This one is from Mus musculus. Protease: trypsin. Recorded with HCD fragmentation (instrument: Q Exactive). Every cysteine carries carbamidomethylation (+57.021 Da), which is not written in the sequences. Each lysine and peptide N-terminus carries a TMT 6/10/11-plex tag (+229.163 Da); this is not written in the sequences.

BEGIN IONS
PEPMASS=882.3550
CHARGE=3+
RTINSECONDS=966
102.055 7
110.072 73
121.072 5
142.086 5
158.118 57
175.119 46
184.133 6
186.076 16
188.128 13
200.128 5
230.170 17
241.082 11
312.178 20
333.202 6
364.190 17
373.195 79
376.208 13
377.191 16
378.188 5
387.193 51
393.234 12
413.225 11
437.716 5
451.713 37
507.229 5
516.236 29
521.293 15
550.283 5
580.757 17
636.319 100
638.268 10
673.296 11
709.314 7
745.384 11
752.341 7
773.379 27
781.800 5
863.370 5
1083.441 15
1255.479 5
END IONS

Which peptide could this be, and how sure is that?
YQDHEEEDDGDSDEDSHTHR
Conf.: confident
Not ruled out: -

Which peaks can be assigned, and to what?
{"Imm-E": 102.055, "Imm-H": 110.072, "y1": 175.119, "whole tag": 230.170, "y2": 312.178, "b4-H2O²⁺": 378.188, "b4²⁺": 387.193, "b1": 393.234, "y3": 413.225, "b5²⁺": 451.713, "b6-H2O²⁺": 507.229, "b6²⁺": 516.236, "b2": 521.293, "y4": 550.283, "b7²⁺": 580.757, "b3": 636.319, "b8²⁺": 638.268, "a4": 745.384, "y6": 752.341, "b4": 773.379, "b11²⁺": 781.800, "y7-H2O": 863.370, "y9": 1083.441}

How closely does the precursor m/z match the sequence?
That is an error of +1.8 ppm, since the calculated m/z is 882.3534.

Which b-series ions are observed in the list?
b1, b2, b3, b4, b5, b6, b7, b8 and b11.

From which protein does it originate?
Histidine rich calcium binding protein (Hrc, G5E8J6), residues 238 to 257.